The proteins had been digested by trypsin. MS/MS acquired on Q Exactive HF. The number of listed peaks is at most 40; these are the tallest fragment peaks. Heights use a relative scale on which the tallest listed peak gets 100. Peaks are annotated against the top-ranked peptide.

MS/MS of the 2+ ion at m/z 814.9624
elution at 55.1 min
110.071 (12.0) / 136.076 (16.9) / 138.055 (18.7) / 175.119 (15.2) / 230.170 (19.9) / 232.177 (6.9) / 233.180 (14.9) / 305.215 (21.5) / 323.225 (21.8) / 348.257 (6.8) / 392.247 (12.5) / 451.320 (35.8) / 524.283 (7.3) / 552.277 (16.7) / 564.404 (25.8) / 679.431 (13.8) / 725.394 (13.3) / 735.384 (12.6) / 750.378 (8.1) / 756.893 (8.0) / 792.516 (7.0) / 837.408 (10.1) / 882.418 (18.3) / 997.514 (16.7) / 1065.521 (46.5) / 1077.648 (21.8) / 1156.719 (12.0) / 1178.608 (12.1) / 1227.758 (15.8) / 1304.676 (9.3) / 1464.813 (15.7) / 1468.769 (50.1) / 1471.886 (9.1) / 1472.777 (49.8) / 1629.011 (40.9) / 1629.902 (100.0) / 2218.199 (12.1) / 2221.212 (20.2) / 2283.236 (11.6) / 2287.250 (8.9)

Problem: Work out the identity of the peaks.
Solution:
y1: 451.320
y2: 564.404
y3: 679.431
y4: 792.516
y7: 1077.648
b1: 392.247
b2: 552.277
b4: 750.378
b5: 837.408
b7: 1065.521
b8: 1178.608
a2: 524.283
whole tag: 305.215

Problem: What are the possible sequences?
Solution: [TMTpro]-SC[Carbamidomethyl]PTSLDIK[TMTpro]
Assignment confidence: very strong, 99%

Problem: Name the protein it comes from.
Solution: Dihydropyrimidine dehydrogenase [NADP(+)] (Dpyd, O89000), residues 90 to 98.

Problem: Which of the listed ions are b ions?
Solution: b1, b2, b4, b5, b7 and b8.

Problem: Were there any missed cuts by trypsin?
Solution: Zero missed sites.